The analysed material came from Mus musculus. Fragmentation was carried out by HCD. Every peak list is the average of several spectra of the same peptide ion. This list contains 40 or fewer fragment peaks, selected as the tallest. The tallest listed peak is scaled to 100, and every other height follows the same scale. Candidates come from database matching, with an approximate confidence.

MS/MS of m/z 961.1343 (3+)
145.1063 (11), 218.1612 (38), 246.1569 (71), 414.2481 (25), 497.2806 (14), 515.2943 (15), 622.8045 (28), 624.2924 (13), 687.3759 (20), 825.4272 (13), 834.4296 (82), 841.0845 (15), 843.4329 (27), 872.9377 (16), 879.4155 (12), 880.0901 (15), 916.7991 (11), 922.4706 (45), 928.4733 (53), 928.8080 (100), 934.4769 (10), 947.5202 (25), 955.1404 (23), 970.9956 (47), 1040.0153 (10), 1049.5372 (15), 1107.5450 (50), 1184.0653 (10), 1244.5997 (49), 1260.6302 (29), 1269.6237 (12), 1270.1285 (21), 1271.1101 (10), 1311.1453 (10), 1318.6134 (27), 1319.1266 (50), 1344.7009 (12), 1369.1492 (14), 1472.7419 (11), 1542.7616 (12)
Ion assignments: 145.1063 -> whole tag | 218.1612 -> a1 | 246.1569 -> b1 | 414.2481 -> b3 | 497.2806 -> b4-H2O | 515.2943 -> b4 | 622.8045 -> y11 2+ | 624.2924 -> y6 | 687.3759 -> b6 | 834.4296 -> y8 | 843.4329 -> b8-H3PO4 | 872.9377 -> y16 2+ | 879.4155 -> b16-NH3 2+ | 922.4706 -> y17 2+ | 928.4733 -> parent-H3PO4 3+ | 928.8080 -> parent-H3PO4 3+ iso1 | 947.5202 -> y9 | 955.1404 -> parent-H2O 3+ | 970.9956 -> y18 2+ | 1107.5450 -> y10 | 1184.0653 -> y22 2+ | 1244.5997 -> y11 | 1269.6237 -> y25-H3PO4 2+ | 1270.1285 -> y25-H3PO4 2+ iso1 | 1318.6134 -> y25 2+ | 1319.1266 -> y25 2+ iso1 | 1542.7616 -> y14
Top hit: [iTRAQ4plex]-TPATTASS[Phospho]PVTTAQVHC[Carbamidomethyl]LPLSSSSTR 75%; alternatively [iTRAQ4plex]-TPATTAS[Phospho]SPVTTAQVHC[Carbamidomethyl]LPLSSSSTR 20%
Protein: Nuclear factor NF-kappa-B p105 subunit (Nfkb1, P25799) | Taxon: Mus musculus